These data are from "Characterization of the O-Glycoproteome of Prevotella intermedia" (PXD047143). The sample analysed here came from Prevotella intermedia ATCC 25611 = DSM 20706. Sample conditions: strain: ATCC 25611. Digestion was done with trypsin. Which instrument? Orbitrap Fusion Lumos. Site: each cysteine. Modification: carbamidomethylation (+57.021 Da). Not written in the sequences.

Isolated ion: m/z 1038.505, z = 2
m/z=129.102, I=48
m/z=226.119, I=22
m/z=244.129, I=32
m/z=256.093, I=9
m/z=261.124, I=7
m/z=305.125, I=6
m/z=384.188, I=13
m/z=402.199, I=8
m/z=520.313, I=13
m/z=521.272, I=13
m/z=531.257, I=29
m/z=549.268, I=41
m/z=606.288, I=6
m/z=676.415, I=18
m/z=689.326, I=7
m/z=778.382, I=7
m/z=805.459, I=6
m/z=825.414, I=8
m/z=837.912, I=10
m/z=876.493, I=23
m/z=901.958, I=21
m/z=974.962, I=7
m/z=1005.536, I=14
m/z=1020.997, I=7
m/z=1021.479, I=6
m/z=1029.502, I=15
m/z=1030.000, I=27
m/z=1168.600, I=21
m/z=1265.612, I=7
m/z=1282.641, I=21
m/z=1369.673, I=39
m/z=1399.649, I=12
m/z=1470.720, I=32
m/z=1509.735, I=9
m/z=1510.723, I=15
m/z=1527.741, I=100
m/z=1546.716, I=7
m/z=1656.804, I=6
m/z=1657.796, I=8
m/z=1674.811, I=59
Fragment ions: {"y1-H2O": 129.102, "int(DK)": 244.129, "b3-H2O": 256.093, "int(PY)": 261.124, "b4-H2O": 384.188, "b4": 402.199, "y4": 520.313, "a5": 521.272, "b5-H2O": 531.257, "b5": 549.268, "b6": 606.288, "y5": 676.415, "b7-H2O": 689.326, "y6": 805.459, "y14++": 837.912, "y7": 876.493, "y15++": 901.958, "y8": 1005.536, "prec-H2O++": 1029.502, "prec-NH3++": 1030.000, "y9": 1168.600, "y10-NH3": 1265.612, "y10": 1282.641, "y11": 1369.673, "y12": 1470.720, "y13-H2O": 1509.735, "y13-NH3": 1510.723, "y13": 1527.741, "y14-H2O": 1656.804, "y14-NH3": 1657.796, "y14": 1674.811}
Assignment: GTDKFGTSNYEAERPYLK
Assignment confidence: very strong
Elemental formula: C92H138N24O31 | Explained intensity: 89% | Cleavages seen: 12 of 17 | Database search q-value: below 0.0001 | Neutral mass: 2074.995 Da